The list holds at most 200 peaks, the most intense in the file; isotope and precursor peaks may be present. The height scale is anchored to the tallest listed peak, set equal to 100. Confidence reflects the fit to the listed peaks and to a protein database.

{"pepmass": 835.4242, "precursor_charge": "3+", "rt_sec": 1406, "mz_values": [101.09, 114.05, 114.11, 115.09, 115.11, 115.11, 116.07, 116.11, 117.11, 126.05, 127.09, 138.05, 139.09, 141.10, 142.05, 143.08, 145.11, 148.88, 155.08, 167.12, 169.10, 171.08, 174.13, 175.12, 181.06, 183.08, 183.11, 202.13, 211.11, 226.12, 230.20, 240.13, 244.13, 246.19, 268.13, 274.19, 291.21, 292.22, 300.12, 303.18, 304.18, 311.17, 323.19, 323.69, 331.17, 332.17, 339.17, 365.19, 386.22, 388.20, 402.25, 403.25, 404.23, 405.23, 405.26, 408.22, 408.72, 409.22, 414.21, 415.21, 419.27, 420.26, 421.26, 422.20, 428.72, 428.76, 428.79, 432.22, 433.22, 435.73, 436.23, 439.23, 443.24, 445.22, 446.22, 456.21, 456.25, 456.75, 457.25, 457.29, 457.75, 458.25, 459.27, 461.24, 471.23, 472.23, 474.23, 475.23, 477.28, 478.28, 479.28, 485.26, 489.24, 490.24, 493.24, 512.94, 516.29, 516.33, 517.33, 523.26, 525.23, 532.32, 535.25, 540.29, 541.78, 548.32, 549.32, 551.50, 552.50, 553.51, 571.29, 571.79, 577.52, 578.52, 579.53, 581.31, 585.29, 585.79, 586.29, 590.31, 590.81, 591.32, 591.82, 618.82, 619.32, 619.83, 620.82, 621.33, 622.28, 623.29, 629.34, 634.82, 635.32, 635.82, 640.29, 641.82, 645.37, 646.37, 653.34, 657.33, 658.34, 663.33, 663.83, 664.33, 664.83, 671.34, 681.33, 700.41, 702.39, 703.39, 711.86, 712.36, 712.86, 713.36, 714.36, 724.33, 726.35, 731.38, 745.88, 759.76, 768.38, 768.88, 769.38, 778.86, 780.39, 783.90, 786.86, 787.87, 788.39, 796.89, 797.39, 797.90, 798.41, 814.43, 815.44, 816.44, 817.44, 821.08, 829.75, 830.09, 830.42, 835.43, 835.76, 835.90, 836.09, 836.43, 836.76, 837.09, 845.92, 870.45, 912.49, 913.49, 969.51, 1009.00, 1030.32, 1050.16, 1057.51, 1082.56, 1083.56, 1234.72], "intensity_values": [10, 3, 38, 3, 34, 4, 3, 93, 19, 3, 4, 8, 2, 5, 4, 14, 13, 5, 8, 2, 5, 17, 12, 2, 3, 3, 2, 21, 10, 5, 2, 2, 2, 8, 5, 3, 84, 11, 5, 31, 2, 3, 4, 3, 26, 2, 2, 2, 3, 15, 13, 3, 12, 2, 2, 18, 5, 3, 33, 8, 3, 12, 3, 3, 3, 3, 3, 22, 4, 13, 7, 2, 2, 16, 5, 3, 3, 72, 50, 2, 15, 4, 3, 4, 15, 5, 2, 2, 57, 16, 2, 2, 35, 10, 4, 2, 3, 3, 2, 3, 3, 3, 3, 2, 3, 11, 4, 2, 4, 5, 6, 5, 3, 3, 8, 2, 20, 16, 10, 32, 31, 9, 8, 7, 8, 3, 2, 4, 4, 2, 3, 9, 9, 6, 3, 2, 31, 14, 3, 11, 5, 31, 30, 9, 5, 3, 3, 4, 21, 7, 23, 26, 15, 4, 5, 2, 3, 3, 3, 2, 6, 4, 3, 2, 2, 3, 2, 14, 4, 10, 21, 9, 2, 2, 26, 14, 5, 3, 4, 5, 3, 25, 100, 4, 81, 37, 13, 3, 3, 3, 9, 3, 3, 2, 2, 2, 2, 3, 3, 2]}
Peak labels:
114.11 reporter ion
115.11 reporter ion
115.11 reporter ion
116.11 reporter ion
117.11 reporter ion
127.09 GP-CO internal
141.10 PA-CO internal
143.08 P[+15.9949]G-CO internal
145.11 cleaved tag
155.08 GP internal
169.10 PA internal
171.08 P[+15.9949]G internal
174.13 a(1)
183.11 PP[+15.9949]-CO internal
202.13 b(1)
211.11 PP[+15.9949] internal
226.12 GPA internal
268.13 GPP[+15.9949] internal
274.19 y(1)-NH3
291.21 y(1)
292.22 y(1) iso1
300.12 P[+15.9949]GE internal
303.18 a(2)
304.18 a(2) iso1
323.19 y(5)^2+
323.69 y(5)^2+ iso1
331.17 b(2)
332.17 b(2) iso1
339.17 P[+15.9949]GPA internal
402.25 y(2)-H2O
403.25 y(2)-H2O iso1
404.23 a(3)
405.23 a(3) iso1
408.22 y(7)^2+
408.72 y(7)^2+ iso1
409.22 y(7)^2+ iso2
414.21 b(3)-H2O
415.21 b(3)-H2O iso1
420.26 y(2)
421.26 y(2) iso1
432.22 b(3)
433.22 b(3) iso1
435.73 b(8)^2+
436.23 b(8)^2+ iso1
456.21 P[+15.9949]GEVG internal
456.75 y(8)^2+
457.25 y(8)^2+ iso1
457.75 y(8)^2+ iso2
458.25 y(8)^2+ iso3
459.27 y(3)-H2O
461.24 a(4)
471.23 b(4)-H2O
472.23 b(4)-H2O iso1
477.28 y(3)
478.28 y(3) iso1
479.28 y(3) iso2
485.26 y(9)^2+
489.24 b(4)
490.24 b(4) iso1
493.24 PP[+15.9949]GPAG internal
525.23 P[+15.9949]GPAGE internal
535.25 PP[+15.9949]GPP[+15.9949]G internal
541.78 y(10)^2+
548.32 y(4)
549.32 y(4) iso1
581.31 y(11)-H2O^2+
585.29 b(11)^2+
585.79 b(11)^2+ iso1
586.29 b(11)^2+ iso2
590.31 y(11)^2+
590.81 y(11)^2+ iso1
591.32 y(11)^2+ iso2
591.82 y(11)^2+ iso3
618.82 y(12)^2+
619.32 y(12)^2+ iso1
619.83 y(12)^2+ iso2
629.34 a(6)
634.82 b(12)^2+
635.32 b(12)^2+ iso1
635.82 b(12)^2+ iso2
645.37 y(5)
646.37 y(5) iso1
657.33 b(6)
658.34 b(6) iso1
663.33 b(13)^2+
663.83 b(13)^2+ iso1
664.33 b(13)^2+ iso2
664.83 b(13)^2+ iso3
702.39 y(6)
703.39 y(6) iso1
711.86 b(14)^2+
712.36 b(14)^2+ iso1
712.86 b(14)^2+ iso2
713.36 b(14)^2+ iso3
714.36 b(7)
768.38 b(15)^2+
768.88 b(15)^2+ iso1
769.38 b(15)^2+ iso2
796.89 b(16)^2+
815.44 y(7)
816.44 y(7) iso1
817.44 y(7) iso2
829.75 precursor-NH3^3+
830.09 precursor-NH3^3+ iso1
830.42 precursor-NH3^3+ iso2
835.43 precursor^3+
870.45 b(8)
912.49 y(8)
913.49 y(8) iso1
969.51 y(9)
1082.56 y(10)
1083.56 y(10) iso1
Proposed peptide: [+144.1021]-GETGPAGRP[+15.9949]GEVGPP[+15.9949]GPP[+15.9949]GPAGEK[+144.1021] (likely)
Measured neutral mass: 2503.251 Da

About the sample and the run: The sample material stems from Homo sapiens. Recorded for this sample: material: brain vessel tissue; groups in itraq mix: control and three intracranial aneurysm subgroups (pooled). Proteins were subjected to digestion with trypsin. Acquisition details: instrument LTQ Orbitrap, fragmentation HCD.